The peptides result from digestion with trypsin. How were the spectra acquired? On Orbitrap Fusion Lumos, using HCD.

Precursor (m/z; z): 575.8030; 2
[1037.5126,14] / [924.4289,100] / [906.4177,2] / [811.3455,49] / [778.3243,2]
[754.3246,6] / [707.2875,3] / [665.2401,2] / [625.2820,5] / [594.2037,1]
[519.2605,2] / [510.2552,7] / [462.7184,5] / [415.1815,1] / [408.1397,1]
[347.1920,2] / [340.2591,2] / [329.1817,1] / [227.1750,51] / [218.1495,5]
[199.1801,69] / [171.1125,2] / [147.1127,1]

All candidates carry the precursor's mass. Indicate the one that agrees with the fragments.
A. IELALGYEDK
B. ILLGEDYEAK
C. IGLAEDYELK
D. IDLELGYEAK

Best fit: B
Matched b and y ions per candidate: 3 for A, 13 for B, 4 for C and 6 for D.

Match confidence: 99%
Peak identities: 147.1127 (y1), 171.1125 (int. LG), 199.1801 (a2), 218.1495 (y2), 227.1750 (b2), 329.1817 (y3-H2O), 340.2591 (b3), 347.1920 (y3), 408.1397 (int. EDY), 415.1815 (int. LGED), 462.7184 (y8++), 510.2552 (y4), 519.2605 (y9++), 625.2820 (y5), 754.3246 (y6), 811.3455 (y7), 906.4177 (y8-H2O), 924.4289 (y8), 1037.5126 (y9)